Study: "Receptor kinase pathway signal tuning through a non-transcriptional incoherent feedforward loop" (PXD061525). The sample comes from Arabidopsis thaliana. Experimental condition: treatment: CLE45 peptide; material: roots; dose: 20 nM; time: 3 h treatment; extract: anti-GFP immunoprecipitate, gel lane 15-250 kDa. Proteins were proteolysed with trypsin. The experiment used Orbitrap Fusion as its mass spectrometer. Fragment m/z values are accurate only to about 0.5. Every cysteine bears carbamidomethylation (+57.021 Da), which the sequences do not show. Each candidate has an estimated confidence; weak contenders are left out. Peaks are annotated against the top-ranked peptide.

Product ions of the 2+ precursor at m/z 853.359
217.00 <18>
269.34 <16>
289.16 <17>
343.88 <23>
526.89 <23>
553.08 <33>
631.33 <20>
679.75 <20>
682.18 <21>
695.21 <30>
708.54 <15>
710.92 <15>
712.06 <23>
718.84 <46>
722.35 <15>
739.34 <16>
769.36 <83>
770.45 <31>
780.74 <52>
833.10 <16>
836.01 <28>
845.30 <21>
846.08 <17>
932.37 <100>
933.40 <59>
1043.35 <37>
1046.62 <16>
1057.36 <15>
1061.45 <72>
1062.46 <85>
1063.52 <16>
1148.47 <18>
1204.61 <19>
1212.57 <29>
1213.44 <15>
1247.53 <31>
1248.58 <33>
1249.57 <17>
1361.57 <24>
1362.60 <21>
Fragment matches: 553.08 y5 | 682.18 y6 | 769.36 y7 | 932.37 y8 | 1061.45 y9 | 1247.53 y10 | 1361.57 y11 | 217.00 b2 | 845.30 precursor-NH3^2 | 770.45 y7 M+1 | 933.40 y8 M+1 | 1362.60 y11 M+1
Peptide candidates:
1) ESGANWEYSEGFSSR: confident
Mods: none
Calculated mass: 1704.7016 Da
Matched intensity: 43%
Cleavages seen: 8 of 14
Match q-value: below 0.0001
Observed mass: 1704.703 Da